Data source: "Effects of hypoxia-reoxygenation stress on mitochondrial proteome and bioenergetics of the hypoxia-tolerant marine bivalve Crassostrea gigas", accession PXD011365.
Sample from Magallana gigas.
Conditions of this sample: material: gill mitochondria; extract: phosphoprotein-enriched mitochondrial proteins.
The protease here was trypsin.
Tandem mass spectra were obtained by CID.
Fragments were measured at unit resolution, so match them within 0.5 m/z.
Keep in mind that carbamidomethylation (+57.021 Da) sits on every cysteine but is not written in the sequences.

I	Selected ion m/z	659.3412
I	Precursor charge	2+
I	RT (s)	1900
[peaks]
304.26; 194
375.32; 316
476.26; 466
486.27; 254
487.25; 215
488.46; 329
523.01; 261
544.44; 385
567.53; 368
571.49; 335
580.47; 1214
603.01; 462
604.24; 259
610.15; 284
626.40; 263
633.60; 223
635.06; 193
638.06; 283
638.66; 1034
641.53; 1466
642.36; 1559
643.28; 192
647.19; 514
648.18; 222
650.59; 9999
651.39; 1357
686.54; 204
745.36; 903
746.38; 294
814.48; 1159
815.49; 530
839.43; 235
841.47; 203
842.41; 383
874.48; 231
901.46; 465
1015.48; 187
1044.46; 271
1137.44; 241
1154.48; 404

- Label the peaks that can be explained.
  parent-18^2+ 650.59, y11^2+ 580.47, y7 814.48, y7 isotope 815.49, y4 476.26, y8 901.46, b9 842.41, y3 375.32, b11 1044.46, b6-18 486.27

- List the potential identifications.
  SASGNSPQLTTVR 0.99